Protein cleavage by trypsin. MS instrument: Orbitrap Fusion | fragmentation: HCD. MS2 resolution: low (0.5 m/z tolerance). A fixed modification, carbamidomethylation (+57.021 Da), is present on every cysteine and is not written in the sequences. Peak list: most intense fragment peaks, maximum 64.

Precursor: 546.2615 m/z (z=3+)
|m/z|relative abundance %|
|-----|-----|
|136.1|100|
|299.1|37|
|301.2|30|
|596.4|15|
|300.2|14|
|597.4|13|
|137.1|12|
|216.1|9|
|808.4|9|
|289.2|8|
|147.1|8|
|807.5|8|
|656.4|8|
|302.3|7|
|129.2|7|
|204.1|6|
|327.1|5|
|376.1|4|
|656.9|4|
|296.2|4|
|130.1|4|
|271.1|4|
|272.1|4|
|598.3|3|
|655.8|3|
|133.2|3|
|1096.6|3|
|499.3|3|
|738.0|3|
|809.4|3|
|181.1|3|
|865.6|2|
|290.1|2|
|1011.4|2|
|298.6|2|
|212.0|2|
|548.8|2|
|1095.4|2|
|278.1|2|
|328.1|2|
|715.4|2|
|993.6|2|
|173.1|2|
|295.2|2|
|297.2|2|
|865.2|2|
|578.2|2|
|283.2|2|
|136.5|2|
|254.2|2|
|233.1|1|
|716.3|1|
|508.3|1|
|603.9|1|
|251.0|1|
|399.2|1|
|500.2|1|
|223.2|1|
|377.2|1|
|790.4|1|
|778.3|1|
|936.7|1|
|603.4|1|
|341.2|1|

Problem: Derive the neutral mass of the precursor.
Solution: It comes to 1635.763 Da, via (m/z − 1.00728) × 3.

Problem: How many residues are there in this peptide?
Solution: It contains 14 residues.

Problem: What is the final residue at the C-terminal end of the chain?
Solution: The residue is lysine (K).

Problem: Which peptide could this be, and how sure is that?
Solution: YYSQCKPNPPTPGK, 99%

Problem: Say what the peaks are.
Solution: 136.1 imm. Y; 147.1 y(1); 204.1 y(2); 298.6 y(6)(2+); 299.1 a(2); 301.2 y(3); 327.1 b(2); 499.3 y(5); 596.4 y(6); 655.8 y(12)(2+); 807.5 y(8); 1095.4 y(10)

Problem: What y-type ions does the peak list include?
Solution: y1, y2, y3, y5, y6, y8, y10 and y12.

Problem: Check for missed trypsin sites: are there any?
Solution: The peptide contains none.

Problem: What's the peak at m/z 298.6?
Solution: The peak at m/z 298.6 belongs to y(6)(2+), i.e. the last 6 residues (PPTPGK), charge 2+.

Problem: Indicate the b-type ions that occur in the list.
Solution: b2.